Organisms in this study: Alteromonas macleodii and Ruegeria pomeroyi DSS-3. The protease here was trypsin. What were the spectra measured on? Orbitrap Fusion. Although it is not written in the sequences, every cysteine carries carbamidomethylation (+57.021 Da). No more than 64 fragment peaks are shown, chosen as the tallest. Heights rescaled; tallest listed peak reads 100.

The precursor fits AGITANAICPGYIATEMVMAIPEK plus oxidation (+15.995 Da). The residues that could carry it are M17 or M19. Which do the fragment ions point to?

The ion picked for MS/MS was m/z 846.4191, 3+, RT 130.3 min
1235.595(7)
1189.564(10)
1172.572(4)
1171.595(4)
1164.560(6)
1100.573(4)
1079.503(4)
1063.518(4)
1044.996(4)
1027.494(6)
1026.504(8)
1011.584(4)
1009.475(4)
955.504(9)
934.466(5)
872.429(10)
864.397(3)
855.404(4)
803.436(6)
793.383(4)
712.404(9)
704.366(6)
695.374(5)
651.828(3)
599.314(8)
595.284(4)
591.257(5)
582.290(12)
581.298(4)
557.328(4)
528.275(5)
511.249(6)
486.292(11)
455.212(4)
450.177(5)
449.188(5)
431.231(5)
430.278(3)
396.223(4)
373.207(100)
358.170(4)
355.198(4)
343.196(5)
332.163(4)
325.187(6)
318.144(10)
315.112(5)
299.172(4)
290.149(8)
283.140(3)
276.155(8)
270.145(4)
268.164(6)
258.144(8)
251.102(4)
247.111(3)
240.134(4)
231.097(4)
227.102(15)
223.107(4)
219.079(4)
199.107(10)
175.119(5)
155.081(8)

Modification at M19 explains y6 at 704.366 and y7 at 803.436; modification at M17 does not. Localized to M19: AGITANAICPGYIATEMVM(ox)AIPEK.

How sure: 0.99
Annotated peaks:
276.155 → y2
373.207 → y3
486.292 → y4
557.328 → y5
704.366 → y6
803.436 → y7
934.466 → y8
1063.518 → y9
1164.560 → y10
1235.595 → y11
343.196 → b4
528.275 → b6
599.314 → b7
712.404 → b8
872.429 → b9
1026.504 → b11
1189.564 → b12
258.144 → y2-H2O
355.198 → y3-H2O
1171.595 → y11-CH4SO
325.187 → b4-H2O
396.223 → b5-H2O
511.249 → b6-NH3
581.298 → b7-H2O
582.290 → b7-NH3
695.374 → b8-NH3
855.404 → b9-NH3
1009.475 → b11-NH3
155.081 → internal-PG
199.107 → internal-PE-CO
219.079 → internal-M(ox)A
227.102 → internal-PE
231.097 → internal-TE
247.111 → internal-VM(ox)
299.172 → internal-NAI
315.112 → internal-CPG
318.144 → internal-PGY
332.163 → internal-M(ox)AI
358.170 → internal-TANA
431.231 → internal-PGYI
449.188 → internal-MVM(ox)A